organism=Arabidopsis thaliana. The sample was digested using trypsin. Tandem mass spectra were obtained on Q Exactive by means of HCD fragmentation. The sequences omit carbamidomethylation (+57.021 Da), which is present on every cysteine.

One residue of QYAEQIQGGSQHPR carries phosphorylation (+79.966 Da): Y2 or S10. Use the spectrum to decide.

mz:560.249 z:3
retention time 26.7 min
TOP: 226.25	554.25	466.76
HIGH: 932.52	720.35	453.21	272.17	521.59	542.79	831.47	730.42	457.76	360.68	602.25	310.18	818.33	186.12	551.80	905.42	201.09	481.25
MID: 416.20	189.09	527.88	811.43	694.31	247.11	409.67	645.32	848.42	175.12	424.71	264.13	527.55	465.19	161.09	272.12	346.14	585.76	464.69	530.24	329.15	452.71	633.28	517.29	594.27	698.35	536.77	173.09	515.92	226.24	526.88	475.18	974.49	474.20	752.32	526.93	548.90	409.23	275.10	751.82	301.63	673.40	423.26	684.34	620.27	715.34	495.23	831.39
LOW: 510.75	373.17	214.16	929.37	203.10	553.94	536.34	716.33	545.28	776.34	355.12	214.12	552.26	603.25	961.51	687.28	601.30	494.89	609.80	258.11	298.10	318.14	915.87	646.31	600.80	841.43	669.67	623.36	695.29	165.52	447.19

Assigned site S10: QYAEQIQGGS(ph)QHPR. Localization to S10 is in line with y(7)++ at 409.67, y(12)++ at 694.31 and y(7) at 818.33; localization to Y2 is not.

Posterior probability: 99%
What each peak is: y(1) +R = 175.12; y(2) +P = 272.17; y(3) +H = 409.23; y(7) = 818.33; y(7)++ = 409.67; y(9)++ +IQ = 530.24; y(10)++ +Q = 594.27; y(12)++ +AE = 694.31; b(5) = 620.27; y(7)-H3PO4 = 720.35; y(7)-H3PO4++ = 360.68; y(8)-H3PO4 = 848.42; y(8)-NH3 = 929.37; y(8)-H3PO4++ = 424.71; y(8)-H2O++ = 464.69; y(8)-NH3++ = 465.19; y(9)-H3PO4++ = 481.25; y(10)-H3PO4++ = 545.28; y(10)-NH3++ = 585.76; y(11)-H3PO4++ = 609.80; y(12)-H3PO4++ = 645.32; b(2)-NH3 = 275.10; b(3)-NH3 = 346.14; b(4)-H2O = 474.20; b(4)-NH3 = 475.18; b(5)-H2O = 602.25; b(5)-NH3 = 603.25; b(6)-H2O = 715.34; b(6)-NH3 = 716.33; b(12)-H2O++ = 695.29; a(2) = 264.13; parent-H2O+++ = 554.25; internal-AEQ = 329.15
Likely also present: STTTGHLIYK/2 at m/z 560.80, with b(2) = 189.09; y(2) = 310.18; y(3) = 423.26; y(4) = 536.34; y(5) = 673.40; b(7) = 698.35; y(6) = 730.42; b(8) = 811.43; y(7) = 831.47; y(8) = 932.52; b(9) = 974.49